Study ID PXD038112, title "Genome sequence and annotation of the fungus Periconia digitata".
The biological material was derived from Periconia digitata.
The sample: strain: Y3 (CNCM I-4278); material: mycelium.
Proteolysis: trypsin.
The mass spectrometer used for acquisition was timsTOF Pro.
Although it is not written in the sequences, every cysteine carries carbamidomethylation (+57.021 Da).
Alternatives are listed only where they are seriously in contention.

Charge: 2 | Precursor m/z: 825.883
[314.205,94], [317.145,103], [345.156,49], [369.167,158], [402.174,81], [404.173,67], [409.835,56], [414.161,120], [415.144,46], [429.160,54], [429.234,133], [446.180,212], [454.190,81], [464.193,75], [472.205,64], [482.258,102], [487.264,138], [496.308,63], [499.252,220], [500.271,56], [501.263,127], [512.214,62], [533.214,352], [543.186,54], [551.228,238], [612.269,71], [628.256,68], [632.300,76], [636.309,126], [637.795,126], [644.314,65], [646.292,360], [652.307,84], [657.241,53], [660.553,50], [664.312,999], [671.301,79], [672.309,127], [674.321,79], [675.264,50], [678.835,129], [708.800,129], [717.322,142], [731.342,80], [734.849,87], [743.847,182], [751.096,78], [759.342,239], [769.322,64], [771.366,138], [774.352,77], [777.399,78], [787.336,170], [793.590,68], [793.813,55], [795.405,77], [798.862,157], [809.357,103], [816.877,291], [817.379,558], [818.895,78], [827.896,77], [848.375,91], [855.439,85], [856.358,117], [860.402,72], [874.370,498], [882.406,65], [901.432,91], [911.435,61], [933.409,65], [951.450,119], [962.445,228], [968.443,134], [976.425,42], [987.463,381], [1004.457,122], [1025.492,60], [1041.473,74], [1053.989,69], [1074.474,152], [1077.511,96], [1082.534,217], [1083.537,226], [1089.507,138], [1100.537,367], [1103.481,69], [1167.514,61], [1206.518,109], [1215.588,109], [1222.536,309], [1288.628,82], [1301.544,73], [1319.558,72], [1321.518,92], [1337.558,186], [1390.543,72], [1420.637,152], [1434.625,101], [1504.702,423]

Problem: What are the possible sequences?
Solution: SILDAGDSDILSTNTE [very strong, 99%]

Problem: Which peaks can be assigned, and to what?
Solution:
m/z 464.193: y4
m/z 551.228: y5
m/z 664.312: y6
m/z 777.399: y7
m/z 1222.536: y12
m/z 1337.558: y13
m/z 314.205: b3
m/z 429.234: b4
m/z 500.271: b5
m/z 672.309: b7
m/z 759.342: b8
m/z 874.370: b9
m/z 987.463: b10
m/z 1100.537: b11
m/z 1288.628: b13
m/z 446.180: y4-H2O
m/z 533.214: y5-H2O
m/z 646.292: y6-H2O
m/z 962.445: y9-NH3
m/z 1319.558: y13-H2O
m/z 482.258: b5-H2O
m/z 856.358: b9-H2O
m/z 1082.534: b11-H2O
m/z 816.877: p-H2O++
m/z 817.379: p-NH3++
m/z 317.145: internal-TNT
m/z 404.173: internal-STNT
m/z 1083.537: b11-H2O 13C

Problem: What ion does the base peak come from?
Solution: Peak m/z 664.312 -> y6: the last 6 residues (LSTNTE), charge 1+.

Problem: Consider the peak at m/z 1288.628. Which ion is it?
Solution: The peak at m/z 1288.628 is assigned to b13, which represents the first 13 residues (SILDAGDSDILST), charge 1+.

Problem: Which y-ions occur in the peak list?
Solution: y4, y5, y6, y7, y12 and y13.

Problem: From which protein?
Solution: Ribosomal protein eL8/eL30/eS12/Gadd45 domain-containing protein (PDIGIT_LOCUS8060, A0A9W4XNJ2), residues 94 to 109.